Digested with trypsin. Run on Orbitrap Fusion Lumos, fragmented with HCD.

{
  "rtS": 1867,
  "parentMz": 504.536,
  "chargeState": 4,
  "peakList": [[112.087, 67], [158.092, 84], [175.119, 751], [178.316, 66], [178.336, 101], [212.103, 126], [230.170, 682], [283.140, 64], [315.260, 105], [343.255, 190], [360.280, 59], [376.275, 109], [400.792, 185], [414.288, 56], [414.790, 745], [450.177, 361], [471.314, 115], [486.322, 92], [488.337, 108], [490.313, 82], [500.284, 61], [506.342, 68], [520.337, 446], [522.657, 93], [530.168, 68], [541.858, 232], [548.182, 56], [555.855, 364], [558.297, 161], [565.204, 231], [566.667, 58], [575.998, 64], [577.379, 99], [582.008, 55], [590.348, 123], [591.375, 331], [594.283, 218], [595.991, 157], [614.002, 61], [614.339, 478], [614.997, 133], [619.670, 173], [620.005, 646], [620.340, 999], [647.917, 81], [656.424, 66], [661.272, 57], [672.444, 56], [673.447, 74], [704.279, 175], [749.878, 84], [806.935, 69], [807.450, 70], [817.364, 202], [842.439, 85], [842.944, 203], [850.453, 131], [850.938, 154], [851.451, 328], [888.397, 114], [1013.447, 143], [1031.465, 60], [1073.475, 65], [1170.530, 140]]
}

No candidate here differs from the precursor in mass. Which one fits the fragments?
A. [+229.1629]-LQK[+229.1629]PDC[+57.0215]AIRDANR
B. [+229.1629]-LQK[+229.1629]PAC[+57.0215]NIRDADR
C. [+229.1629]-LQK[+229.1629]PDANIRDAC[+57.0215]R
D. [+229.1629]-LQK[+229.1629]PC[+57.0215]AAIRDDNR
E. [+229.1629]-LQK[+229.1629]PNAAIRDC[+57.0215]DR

Answer: E, [+229.1629]-LQK[+229.1629]PNAAIRDC[+57.0215]DR. b and y ions with a match: 7 for A, 8 for B, 7 for C, 7 for D and 15 for E.

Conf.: high
Fragment ions: 112.087 (imm R-NH3), 158.092 (y1-NH3), 175.119 (y1), 212.103 (internal-PN), 230.170 (intact tag), 283.140 (internal-PNA), 315.260 (a1), 343.255 (b1), 414.790 (b3²⁺), 450.177 (y3), 471.314 (b2), 486.322 (internal-QK[+229.1629]), 500.284 (parent-NH3⁴⁺), 520.337 (b5²⁺), 522.657 (b10³⁺), 548.182 (y4-NH3), 555.855 (b6²⁺), 558.297 (y12³⁺), 565.204 (y4), 575.998 (b11³⁺), 591.375 (b7²⁺), 594.283 (y10²⁺), 614.339 (b12³⁺), 647.917 (b8²⁺), 704.279 (y5-NH3), 817.364 (y6-NH3), 888.397 (y7-NH3), 1073.475 (y9-NH3), 1170.530 (y10-NH3)